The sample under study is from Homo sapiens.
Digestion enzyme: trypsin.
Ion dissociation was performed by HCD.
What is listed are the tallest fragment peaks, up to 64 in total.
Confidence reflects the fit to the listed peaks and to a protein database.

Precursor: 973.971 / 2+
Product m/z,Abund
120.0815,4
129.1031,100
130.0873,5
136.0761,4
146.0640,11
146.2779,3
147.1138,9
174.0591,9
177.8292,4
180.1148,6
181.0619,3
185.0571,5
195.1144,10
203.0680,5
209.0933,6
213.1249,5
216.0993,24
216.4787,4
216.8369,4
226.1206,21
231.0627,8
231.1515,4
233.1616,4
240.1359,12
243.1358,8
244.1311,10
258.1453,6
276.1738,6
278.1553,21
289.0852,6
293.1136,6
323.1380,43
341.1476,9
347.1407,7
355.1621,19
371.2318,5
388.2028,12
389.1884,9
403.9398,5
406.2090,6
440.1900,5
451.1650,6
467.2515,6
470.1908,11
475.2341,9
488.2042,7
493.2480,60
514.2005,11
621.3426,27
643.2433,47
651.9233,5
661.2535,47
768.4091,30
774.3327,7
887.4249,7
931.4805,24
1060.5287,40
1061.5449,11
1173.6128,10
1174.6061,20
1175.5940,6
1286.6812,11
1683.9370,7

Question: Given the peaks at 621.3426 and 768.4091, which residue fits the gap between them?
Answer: The spacing of 147.0665 matches phenylalanine (F), whose residue mass is 147.0684.

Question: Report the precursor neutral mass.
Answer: From (m/z − 1.00728) × 2 we get 1945.927 Da.

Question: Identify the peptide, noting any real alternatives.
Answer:
* [Acetyl]-MDDKELIEYFKSQMK	secure

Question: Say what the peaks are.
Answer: Imm-F = 120.08 | y1-H2O = 129.10 | y1-NH3 = 130.09 | Imm-Y = 136.08 | a1 = 146.06 | y1 = 147.11 | b1 = 174.06 | int DD-CO = 203.07 | int SQ = 216.10 | int DD = 231.06 | int KE-H2O = 240.14 | int EL = 243.14 | int DK = 244.13 | int KE = 258.15 | int FK = 276.17 | y2 = 278.16 | b2 = 289.09 | int EY = 293.11 | int SQM = 347.14 | int KEL = 371.23 | y3-H2O = 388.20 | y3-NH3 = 389.19 | y3 = 406.21 | y4-H2O = 475.23 | int DDKE = 488.20 | y4 = 493.25 | b4-H2O = 514.20 | y5 = 621.34 | b5-H2O = 643.24 | b5 = 661.25 | y6 = 768.41 | b6 = 774.33 | b7 = 887.42 | y7 = 931.48 | y8 = 1060.53 | y9 = 1173.61 | y10 = 1286.68

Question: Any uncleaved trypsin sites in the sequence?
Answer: Number missed: 2, directly after K4 and K11.

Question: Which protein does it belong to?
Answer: Translation initiation factor eIF2B subunit alpha (EIF2B1, Q14232), residues 1 to 15.

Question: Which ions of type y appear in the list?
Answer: y1, y2, y3, y4, y5, y6, y7, y8, y9 and y10.

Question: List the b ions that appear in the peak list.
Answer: b1, b2, b5, b6 and b7.